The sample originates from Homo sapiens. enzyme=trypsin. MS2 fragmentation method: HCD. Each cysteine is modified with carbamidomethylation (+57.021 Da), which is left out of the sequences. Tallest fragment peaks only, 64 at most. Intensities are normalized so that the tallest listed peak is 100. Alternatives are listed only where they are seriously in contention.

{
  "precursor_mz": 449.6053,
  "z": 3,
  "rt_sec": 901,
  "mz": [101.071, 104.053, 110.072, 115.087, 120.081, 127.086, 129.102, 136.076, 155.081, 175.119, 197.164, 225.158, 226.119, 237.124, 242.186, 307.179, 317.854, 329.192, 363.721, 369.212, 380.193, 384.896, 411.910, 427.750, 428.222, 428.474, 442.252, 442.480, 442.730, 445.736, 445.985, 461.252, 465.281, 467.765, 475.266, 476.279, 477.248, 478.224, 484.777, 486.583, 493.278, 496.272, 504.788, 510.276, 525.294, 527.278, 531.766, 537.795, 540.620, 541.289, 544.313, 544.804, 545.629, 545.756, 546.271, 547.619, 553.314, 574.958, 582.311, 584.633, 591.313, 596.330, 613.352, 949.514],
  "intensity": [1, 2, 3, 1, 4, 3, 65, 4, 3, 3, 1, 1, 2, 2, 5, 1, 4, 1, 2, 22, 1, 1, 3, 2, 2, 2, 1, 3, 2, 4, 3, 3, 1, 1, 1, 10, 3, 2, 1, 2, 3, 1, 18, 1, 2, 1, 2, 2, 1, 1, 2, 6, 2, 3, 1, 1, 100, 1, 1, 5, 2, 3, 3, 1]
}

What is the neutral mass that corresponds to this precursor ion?
From (m/z − 1.00728) × 3 we get 1345.794 Da.

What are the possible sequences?
LKPGPQLPGR(me)GGR (98%)

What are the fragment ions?
Imm-Q = 101.071, int. PG-CO = 127.086, int. PG = 155.081, y1 = 175.119, b2-NH3 = 225.158, int. PQ = 226.119, b2 = 242.186, y6(2+) = 307.179, y7(2+) = 363.721, y11(3+) = 369.212, int. PGPQ = 380.193, y12(3+) = 411.910, y8(2+) = 427.750, y4-NH3 = 442.252, y9-NH3(2+) = 467.765, y9(2+) = 476.279, int. PGPQL = 493.278, y10-NH3(2+) = 496.272, y10(2+) = 504.788, y11-NH3(2+) = 544.804, y11(2+) = 553.314, y6-NH3 = 596.330, y6 = 613.352